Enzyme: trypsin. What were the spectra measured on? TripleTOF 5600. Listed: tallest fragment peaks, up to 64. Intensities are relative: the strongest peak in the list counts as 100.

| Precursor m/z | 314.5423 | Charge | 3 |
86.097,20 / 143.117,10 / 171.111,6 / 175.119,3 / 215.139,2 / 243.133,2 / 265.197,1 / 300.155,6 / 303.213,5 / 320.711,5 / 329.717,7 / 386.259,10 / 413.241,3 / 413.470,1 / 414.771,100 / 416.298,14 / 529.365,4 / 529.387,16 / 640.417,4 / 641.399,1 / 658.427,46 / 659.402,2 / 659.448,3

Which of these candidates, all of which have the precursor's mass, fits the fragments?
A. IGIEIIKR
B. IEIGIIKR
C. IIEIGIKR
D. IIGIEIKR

(A)

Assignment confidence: 99%
Identified fragments:
| m/z | ion |
|---|---|
| 175.119 | y1+ |
| 303.213 | y2+ |
| 416.298 | y3+ |
| 529.387 | y4+ |
| 265.197 | y4++ |
| 658.427 | y5+ |
| 329.717 | y5++ |
| 386.259 | y6++ |
| 414.771 | y7++ |
| 171.111 | b2+ |
| 413.241 | b4+ |
| 640.417 | y5-H2O+ |
| 641.399 | y5-NH3+ |
| 320.711 | y5-H2O++ |
| 143.117 | a2+ |
| 215.139 | int(IE-CO) |
| 243.133 | int(IE) |
| 300.155 | int(GIE) |
| 86.097 | imm. L/I |